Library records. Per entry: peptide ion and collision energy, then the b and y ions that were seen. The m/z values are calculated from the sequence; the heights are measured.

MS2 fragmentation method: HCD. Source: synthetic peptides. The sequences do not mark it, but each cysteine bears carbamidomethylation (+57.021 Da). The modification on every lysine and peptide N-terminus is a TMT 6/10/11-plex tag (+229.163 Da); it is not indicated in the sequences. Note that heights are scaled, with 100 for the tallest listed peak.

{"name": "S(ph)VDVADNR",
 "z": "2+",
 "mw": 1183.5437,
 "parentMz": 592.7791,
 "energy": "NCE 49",
 "peaks": [[289.16, 100, "y2"], [175.12, 36, "y1"], [574.29, 18, "y5"], [611.26, 5, "b3"], [397.17, 4, "b1"], [404.19, 3, "y3"], [475.23, 3, "y4"], [689.32, 3, "y6"], [710.33, 2, "b4"], [788.39, 1, "y7"]]}

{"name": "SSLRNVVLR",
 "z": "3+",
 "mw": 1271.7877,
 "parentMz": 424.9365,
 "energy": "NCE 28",
 "peaks": [[493.30, 100, "b7++"], [549.85, 94, "b8++"], [175.12, 65, "y1"], [337.21, 49, "b4++"], [387.27, 44, "y3"], [600.38, 37, "y5"], [443.77, 32, "b6++"], [404.23, 29, "b2"], [394.23, 25, "b5++"], [486.34, 24, "y4"], [517.32, 21, "b3"], [288.20, 18, "y2"], [478.80, 7, "y8++"], [243.67, 3, "y4++"], [317.20, 3, "b1"], [985.60, 2, "b7"]]}

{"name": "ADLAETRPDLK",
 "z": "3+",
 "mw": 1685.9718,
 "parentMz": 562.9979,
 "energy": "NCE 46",
 "peaks": [[416.23, 100, "b2"], [489.36, 77, "y2"], [701.44, 70, "y4"], [529.32, 65, "b3"], [600.36, 63, "b4"], [729.40, 46, "b5"], [376.28, 36, "y1"], [599.82, 22, "b9++"], [604.39, 22, "y3"], [479.80, 21, "y6++"], [301.21, 17, "b1"], [636.38, 10, "y9++"], [544.32, 8, "y7++"], [493.78, 7, "b7++"], [830.45, 7, "b6"], [351.22, 5, "y4++"]]}

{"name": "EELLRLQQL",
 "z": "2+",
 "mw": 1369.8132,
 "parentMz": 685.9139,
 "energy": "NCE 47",
 "peaks": [[488.26, 100, "b2"], [601.34, 91, "b3"], [359.21, 43, "b1"], [714.42, 28, "b4"], [435.77, 14, "b5++"], [132.10, 10, "y1"], [770.49, 9, "y6"], [657.40, 7, "y5"], [556.34, 6, "b7++"], [883.57, 6, "y7"], [1012.61, 6, "y8"], [260.16, 5, "y2"], [388.22, 2, "y3"], [983.61, 1, "b6"]]}

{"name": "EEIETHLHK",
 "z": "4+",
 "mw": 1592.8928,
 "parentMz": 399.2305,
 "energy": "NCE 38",
 "peaks": [[488.26, 100, "b2"], [513.33, 83, "y2"], [376.28, 66, "y1"], [359.21, 65, "b1"], [626.42, 28, "y3"], [257.17, 14, "y2++"], [382.24, 14, "y4++"], [432.77, 13, "y5++"], [601.34, 11, "b3"], [313.71, 8, "y3++"], [497.29, 7, "y6++"], [288.85, 2, "y5+++"], [730.38, 2, "b4"]]}